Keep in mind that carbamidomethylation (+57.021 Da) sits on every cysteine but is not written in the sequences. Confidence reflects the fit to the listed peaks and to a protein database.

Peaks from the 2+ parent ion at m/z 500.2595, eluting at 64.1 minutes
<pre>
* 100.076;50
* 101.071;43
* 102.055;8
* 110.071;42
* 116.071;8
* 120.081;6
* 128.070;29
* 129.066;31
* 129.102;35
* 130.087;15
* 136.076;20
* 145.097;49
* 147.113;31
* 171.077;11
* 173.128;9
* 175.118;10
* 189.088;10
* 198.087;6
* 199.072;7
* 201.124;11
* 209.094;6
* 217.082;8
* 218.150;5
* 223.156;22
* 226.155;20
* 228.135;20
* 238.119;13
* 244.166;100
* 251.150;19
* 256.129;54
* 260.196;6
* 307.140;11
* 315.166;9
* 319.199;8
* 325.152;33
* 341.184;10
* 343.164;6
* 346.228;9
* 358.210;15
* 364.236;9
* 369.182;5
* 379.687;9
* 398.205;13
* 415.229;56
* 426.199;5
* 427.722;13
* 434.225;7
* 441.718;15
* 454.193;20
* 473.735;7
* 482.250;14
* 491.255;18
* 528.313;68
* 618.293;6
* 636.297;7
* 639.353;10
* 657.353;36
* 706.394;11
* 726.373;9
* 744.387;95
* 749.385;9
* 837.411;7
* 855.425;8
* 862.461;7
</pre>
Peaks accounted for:
ion	m/z
y1 +K	147.113
y2 +P	244.166
y3 +N	358.210
y4 +G	415.229
y5 +L	528.313
y6 +E	657.353
y7 +S	744.387
b1 +[+27.9949]-V	128.070
b2 +Q	256.129
b3 +S	343.164
y1-H2O	129.102
y1-NH3	130.087
y2-H2O	226.155
y3-NH3	341.184
y4-NH3	398.205
y7-H2O	726.373
y8-NH3	855.425
y8-H2O 2+	427.722
b2-H2O	238.119
b3-H2O	325.152
b4-H2O	454.193
a1	100.076
a2	228.135
a3	315.166
prec-H2O 2+	491.255
internal SE-CO	189.088
internal SE-H2O	199.072
internal SE	217.082
imm(Q)	101.071
imm(E)	102.055
Top candidate: [+27.9949]-VQSELGNPK (highly likely)
Modified residues: formylation on the N-terminus
Formula: C42H70N12O16
Monoisotopic mass: 998.5033 Da
Precursor mass error: +1.2 ppm
Explained intensity: 67%
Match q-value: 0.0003
Protein's organism: Saccharomyces cerevisiae
Observed mass: 998.504 Da

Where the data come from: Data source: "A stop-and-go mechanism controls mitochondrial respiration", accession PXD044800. The sample material stems from Saccharomyces cerevisiae. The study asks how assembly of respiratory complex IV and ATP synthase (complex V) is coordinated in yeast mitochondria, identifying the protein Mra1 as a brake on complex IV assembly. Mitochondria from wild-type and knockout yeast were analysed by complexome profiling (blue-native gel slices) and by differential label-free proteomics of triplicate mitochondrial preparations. Proteins were cut into peptides with trypsin. The mass spectrometer used for acquisition was Orbitrap Exploris 480.